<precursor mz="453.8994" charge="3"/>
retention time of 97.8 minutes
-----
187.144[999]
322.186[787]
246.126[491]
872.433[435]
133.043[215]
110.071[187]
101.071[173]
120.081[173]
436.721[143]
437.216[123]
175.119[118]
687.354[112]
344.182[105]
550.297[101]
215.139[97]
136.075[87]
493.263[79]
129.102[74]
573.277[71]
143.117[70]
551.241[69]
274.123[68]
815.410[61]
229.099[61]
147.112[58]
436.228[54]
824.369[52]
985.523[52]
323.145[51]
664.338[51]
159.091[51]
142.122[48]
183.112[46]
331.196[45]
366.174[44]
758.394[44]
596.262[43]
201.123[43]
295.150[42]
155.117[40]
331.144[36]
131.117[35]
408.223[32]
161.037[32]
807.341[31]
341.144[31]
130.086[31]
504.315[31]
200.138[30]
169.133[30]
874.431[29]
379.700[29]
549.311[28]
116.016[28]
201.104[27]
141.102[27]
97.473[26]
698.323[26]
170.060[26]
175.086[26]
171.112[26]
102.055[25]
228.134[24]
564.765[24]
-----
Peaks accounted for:
187.144: a2
322.186: y2
246.126: int(LC(+57.02)-CO)
872.433: y8
133.043: C(cam) immonium
110.071: H immonium
120.081: F immonium
436.721: y8^2
437.216: y3
175.119: y1
687.354: y5
344.182: y5^2
550.297: y4
215.139: b2
493.263: y9^2
573.277: y10^2
143.117: int(LG-CO)
274.123: int(LC(+57.02))
815.410: y7
985.523: y9
323.145: int(GGAH)
366.174: int(HID)
758.394: y6
331.144: int(C(+57.02)LG)
379.700: y6^2
171.112: int(LG)
228.134: int(LGG)
564.765: y10-NH3^2
Sequence: TLC(+57.02)LGGAHIDFR (confidence 99%)
Calculated monoisotopic mass: 1358.6765 Da
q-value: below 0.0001
Species: Mus musculus
Observed mass: 1358.676 Da
Residues the ladder does not order: T1-L2

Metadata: The sample was sourced from Mus musculus. The sample: genotype: wild type. Peptides were produced with trypsin as the protease. These are HCD spectra acquired on Q Exactive Plus.